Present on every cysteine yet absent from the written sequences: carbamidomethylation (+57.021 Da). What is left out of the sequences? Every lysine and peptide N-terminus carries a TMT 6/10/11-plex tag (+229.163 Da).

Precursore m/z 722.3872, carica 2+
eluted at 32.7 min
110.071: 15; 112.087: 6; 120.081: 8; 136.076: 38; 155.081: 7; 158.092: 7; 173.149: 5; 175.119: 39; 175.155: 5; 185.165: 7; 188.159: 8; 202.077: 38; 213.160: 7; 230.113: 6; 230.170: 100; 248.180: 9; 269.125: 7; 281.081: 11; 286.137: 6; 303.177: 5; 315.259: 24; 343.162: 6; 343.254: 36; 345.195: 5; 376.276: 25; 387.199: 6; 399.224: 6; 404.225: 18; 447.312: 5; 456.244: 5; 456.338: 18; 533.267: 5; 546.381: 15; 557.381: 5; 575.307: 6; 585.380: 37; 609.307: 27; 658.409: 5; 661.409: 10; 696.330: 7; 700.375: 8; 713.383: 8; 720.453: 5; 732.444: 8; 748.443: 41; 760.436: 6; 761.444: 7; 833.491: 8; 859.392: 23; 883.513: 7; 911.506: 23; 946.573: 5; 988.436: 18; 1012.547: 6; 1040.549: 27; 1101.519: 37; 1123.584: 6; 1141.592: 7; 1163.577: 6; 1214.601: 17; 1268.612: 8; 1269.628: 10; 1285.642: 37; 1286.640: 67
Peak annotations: 175.119 is y(1), 303.177 is y(2), 404.225 is y(3), 533.267 is y(4), 696.330 is y(5), 859.392 is y(6), 988.436 is y(7), 1101.519 is y(8), 343.254 is b(1), 456.338 is b(2), 585.380 is b(3), 748.443 is b(4), 911.506 is b(5), 1040.549 is b(6), 1141.592 is b(7), 158.092 is y(1)-NH3, 387.199 is y(3)-NH3, 1123.584 is b(7)-H2O, 315.259 is a(1), 557.381 is a(3), 720.453 is a(4), 883.513 is a(5), 1012.547 is a(6), 713.383 is parent-H2O++, 230.113 is TQ internal, 112.087 is imm. R-NH3, 136.076 is imm. Y, 230.170 is cleaved tag
Candidate peptides:
- LLEYYETQR (prob. 99%)
Modifications: only the fixed ones; Elemental formula: C63[13C]4H103N14[15N]O20; Intensity explained: 57%; Backbone bonds with an ion: 8 of 8; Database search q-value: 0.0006; Measured neutral mass: 1442.760 Da

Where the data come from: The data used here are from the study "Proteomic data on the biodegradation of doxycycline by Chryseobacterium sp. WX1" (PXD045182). Species of origin: Chryseobacterium sp. P567. The peptides result from digestion with trypsin. Fragmentation: HCD; instrument: Orbitrap Exploris 480.